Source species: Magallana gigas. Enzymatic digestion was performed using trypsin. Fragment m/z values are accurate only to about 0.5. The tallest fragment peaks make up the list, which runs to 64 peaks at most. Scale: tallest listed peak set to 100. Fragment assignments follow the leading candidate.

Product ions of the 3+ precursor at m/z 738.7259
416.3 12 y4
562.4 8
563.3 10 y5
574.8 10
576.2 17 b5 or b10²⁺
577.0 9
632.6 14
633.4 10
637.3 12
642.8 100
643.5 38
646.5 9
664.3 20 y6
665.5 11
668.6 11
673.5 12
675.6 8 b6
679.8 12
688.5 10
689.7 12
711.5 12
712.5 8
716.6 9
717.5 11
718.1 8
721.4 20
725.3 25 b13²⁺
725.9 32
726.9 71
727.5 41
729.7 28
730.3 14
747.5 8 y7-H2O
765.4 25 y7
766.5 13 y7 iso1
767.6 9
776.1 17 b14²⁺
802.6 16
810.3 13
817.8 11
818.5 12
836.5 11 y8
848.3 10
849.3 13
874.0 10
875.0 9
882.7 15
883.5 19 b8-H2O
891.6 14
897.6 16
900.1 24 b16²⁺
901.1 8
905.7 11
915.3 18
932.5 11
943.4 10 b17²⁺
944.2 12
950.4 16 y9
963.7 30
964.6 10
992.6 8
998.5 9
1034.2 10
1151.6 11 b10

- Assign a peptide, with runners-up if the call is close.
  #1 VILLHVPESYINATTM[+15.9949]SPGR [0.99]